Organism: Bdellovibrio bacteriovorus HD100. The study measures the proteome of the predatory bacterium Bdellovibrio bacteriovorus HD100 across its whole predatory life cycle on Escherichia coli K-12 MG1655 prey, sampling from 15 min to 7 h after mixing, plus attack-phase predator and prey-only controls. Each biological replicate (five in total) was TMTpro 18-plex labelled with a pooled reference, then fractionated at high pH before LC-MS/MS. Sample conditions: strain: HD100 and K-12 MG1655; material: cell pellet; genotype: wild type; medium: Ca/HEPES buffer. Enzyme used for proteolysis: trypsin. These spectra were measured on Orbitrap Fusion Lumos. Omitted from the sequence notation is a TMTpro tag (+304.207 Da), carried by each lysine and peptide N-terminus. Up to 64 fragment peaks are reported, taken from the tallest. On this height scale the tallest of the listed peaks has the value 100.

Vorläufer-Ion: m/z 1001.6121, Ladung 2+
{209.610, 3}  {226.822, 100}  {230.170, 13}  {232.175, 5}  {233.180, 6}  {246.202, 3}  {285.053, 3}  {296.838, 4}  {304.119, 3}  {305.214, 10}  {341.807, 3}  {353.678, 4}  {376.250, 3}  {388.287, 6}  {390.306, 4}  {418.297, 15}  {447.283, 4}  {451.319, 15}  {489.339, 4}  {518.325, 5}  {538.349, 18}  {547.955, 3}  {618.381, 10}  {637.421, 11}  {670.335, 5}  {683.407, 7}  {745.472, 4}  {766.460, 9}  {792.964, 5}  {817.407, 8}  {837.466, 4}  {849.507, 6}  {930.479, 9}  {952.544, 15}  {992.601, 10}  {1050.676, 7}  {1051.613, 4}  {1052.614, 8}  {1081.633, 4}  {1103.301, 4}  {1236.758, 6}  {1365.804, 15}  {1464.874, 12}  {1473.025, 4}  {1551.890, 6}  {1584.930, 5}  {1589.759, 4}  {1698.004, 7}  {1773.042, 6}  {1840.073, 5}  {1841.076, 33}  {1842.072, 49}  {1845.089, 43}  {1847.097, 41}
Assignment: LAEKWEVSK
Conf.: near certain
PTMs: only the fixed ones; Molecular formula: C74[13C]21H155N15[15N]6O24; Calculated mass: 2001.2080 Da; Precursor mass error: +0.8 ppm; Backbone bonds with an ion: 8 of 8; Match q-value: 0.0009; Protein: ABC-type Dipeptide transport protein, periplasmic (dppA, Q6MQU9); Position in protein: 80-88; Protein's organism: Bdellovibrio bacteriovorus; Residues the ladder does not order: none
Assignments:
| m/z | ion |
|---|---|
| 538.349 | y2+ |
| 451.319 | y1+ |
| 952.544 | y5+ |
| 418.297 | b1+ |
| 1365.804 | b6+ |
| 1464.874 | b7+ |
| 637.421 | y3+ |
| 618.381 | b3+ |
| 305.214 | tag ion |
| 992.601 | precursor-H2O++ |
| 766.460 | y4+ |
| 1050.676 | b4+ |
| 683.407 | b6++ |
| 1236.758 | b5+ |
| 1551.890 | b8+ |
| 1584.930 | y8+ |
| 792.964 | y8++ |
| 390.306 | a1+ |
| 489.339 | b2+ |